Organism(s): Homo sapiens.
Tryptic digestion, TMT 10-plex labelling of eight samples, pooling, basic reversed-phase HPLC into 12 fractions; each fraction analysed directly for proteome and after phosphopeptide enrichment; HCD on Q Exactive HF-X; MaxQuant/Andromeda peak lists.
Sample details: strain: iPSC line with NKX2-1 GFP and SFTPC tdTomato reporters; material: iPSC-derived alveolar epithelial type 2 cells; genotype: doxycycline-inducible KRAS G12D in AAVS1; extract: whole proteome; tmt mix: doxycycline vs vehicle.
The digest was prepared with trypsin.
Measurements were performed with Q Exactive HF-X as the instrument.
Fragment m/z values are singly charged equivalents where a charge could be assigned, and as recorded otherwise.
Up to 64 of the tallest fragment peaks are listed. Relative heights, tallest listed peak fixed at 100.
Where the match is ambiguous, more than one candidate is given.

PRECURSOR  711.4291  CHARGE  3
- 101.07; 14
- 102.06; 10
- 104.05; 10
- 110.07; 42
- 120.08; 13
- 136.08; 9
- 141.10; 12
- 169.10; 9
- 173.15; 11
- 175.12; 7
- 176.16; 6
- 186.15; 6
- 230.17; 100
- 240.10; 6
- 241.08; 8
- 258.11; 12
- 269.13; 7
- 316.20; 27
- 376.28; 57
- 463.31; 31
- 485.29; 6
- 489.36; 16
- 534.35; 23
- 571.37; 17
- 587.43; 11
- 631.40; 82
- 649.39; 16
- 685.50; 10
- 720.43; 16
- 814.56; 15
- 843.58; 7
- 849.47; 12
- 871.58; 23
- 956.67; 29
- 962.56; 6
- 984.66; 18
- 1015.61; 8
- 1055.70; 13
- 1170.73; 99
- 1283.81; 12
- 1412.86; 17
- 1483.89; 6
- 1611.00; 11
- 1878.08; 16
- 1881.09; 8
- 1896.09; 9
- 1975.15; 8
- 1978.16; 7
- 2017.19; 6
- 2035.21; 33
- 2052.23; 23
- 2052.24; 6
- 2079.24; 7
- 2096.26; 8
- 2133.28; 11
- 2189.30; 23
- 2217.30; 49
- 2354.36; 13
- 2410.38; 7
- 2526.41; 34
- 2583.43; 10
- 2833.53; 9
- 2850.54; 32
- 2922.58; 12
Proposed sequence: [TMT6plex]-K[TMT6plex]LNGLADLEAC[Carbamidomethyl]IK[TMT6plex]
Assignment confidence: 0.99
Next best: none
PTMs: a TMT 6/10/11-plex tag on the N-terminus, a TMT 6/10/11-plex tag on K1, carbamidomethylation on C11 and a TMT 6/10/11-plex tag on K13
Calculated mass: 2131.2643 Da
Explained intensity: 40%
Bonds covered: 11 of 12
Protein: Prolyl endopeptidase-like (PREPL, Q4J6C6)
Location: 528-540
Species: Homo sapiens
Precursor neutral mass: 2131.265 Da
Residues the ladder does not order: L2-N3
Matched peaks:
102.06  E immonium
230.17  whole tag
376.28  y1
489.36  y2
587.43  b1
649.39  y3
720.43  y4
814.56  b3
843.58  a4
849.47  y5
871.58  b4
956.67  a5
962.56  y6
984.66  b5
1055.70  b6
1170.73  b7
1283.81  b8
1412.86  b9
1483.89  b10